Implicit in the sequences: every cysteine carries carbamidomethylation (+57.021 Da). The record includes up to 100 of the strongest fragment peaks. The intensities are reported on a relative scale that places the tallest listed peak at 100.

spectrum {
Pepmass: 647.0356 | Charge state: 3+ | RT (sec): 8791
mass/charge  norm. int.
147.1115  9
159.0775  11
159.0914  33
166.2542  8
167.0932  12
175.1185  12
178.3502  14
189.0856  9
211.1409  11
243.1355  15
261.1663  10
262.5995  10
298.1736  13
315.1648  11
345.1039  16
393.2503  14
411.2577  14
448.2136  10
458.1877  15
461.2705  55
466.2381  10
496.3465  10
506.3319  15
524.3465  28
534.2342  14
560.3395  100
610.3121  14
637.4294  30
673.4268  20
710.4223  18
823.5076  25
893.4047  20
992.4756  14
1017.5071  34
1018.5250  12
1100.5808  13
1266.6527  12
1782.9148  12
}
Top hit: IPISILWVDDNIVSQVK (very strong)
Formula: C90H147N21O26
Mass error: +1.2 ppm
Share of listed intensity explained: 69%
Bonds covered: 10 of 16
Precursor neutral mass: 1938.085 Da
Peak annotations: y1 147.11 | Imm-W 159.09 | b2 211.14 | PIS internal 298.17 | VSQ internal 315.16 | DDN internal 345.10 | b4-H2O 393.25 | b4 411.26 | DDNI internal 458.19 | y4 461.27 | a5 496.35 | b5-H2O 506.33 | b5 524.35 | y5 560.34 | b6 637.43 | y6 673.43 | PISILW internal 710.42 | b7 823.51 | y9 1017.51 | b11 1266.65

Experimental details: The sample was sourced from Arabidopsis thaliana. Proteolytic enzyme: trypsin.